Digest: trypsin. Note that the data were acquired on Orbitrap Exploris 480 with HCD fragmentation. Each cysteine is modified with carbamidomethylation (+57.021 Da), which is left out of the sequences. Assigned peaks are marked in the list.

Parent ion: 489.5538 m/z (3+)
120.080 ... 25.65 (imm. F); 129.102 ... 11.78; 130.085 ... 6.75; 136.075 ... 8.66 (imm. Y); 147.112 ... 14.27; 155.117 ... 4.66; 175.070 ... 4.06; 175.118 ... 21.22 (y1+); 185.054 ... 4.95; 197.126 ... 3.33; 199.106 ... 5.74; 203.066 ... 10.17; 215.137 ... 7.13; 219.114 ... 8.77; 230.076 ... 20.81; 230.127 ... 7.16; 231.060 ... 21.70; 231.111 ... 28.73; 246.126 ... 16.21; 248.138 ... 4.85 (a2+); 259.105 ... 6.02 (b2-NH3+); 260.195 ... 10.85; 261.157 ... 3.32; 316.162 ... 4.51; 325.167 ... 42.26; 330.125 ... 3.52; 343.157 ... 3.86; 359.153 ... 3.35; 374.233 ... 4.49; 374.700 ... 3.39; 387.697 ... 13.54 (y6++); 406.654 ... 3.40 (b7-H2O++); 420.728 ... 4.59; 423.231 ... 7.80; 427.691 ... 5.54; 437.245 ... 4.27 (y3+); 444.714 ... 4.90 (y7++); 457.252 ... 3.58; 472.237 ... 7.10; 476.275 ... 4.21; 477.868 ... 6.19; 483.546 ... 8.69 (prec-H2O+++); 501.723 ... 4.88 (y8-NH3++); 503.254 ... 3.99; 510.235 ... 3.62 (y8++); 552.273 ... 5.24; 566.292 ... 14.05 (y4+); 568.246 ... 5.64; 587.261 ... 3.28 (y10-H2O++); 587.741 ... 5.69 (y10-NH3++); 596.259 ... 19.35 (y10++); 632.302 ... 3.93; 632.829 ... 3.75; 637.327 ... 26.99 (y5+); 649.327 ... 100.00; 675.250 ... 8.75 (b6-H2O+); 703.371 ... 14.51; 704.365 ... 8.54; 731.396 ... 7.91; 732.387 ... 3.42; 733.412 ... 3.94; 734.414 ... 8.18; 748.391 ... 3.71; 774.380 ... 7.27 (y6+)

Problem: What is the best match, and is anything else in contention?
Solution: {"QFGDMNHAEVYR": "99%"}

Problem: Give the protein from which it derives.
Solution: Intron-binding protein aquarius (emb-4, Q9U1Q7), residues 372 to 383.

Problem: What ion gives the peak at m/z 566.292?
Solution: The peak at m/z 566.292 is y4+: the last 4 residues (EVYR), charge 1+.

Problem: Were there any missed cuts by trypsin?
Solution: No missed sites.

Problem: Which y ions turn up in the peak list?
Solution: y1, y3, y4, y5, y6, y7, y8 and y10.